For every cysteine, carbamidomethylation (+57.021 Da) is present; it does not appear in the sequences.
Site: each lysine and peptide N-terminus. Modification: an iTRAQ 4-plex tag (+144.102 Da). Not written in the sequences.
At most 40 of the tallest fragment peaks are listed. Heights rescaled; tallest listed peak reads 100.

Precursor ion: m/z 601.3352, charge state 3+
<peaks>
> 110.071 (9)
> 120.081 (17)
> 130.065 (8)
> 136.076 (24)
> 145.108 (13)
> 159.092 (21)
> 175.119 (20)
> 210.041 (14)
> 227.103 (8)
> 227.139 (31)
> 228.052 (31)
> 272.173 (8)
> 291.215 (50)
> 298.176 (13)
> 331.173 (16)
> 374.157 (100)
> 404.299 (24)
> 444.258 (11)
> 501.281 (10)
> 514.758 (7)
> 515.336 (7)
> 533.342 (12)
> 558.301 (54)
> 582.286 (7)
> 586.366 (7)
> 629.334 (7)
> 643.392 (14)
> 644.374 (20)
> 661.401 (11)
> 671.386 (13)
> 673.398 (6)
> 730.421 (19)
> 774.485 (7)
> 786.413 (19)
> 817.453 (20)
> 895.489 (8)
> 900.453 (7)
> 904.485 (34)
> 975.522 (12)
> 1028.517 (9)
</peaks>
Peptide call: ADIGGLDNQIQEIK
Probability correct: 0.99
Other possibilities: none in contention
Mods: only the fixed ones
Calculated monoisotopic mass: 1800.9825 Da
Precursor mass error: +0.7 ppm
Explained intensity: 41%
Bond coverage: 12 of 13
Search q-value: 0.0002
Protein match: 26S proteasome regulatory subunit 4 (Psmc1, P62192)
Species: Mus musculus
Termini: one end was not made by the enzyme
Fragment annotation:
558.301,b5
291.215,y1
404.299,y2
644.374,y4-NH3
786.413,b7
331.173,b2
643.392,y4-H2O
671.386,b6
145.108,tag ion
533.342,y3
444.258,b3
661.401,y4
501.281,b4
1028.517,b9
515.336,y3-H2O
900.453,b8
774.485,y5

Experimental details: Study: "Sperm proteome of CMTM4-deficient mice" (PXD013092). The sample was prepared from Mus musculus. Sample details: material: sperm; itraq mix: Cmtm4 knockout and wild type. The protease used was trypsin. The instrument in this experiment was Q Exactive.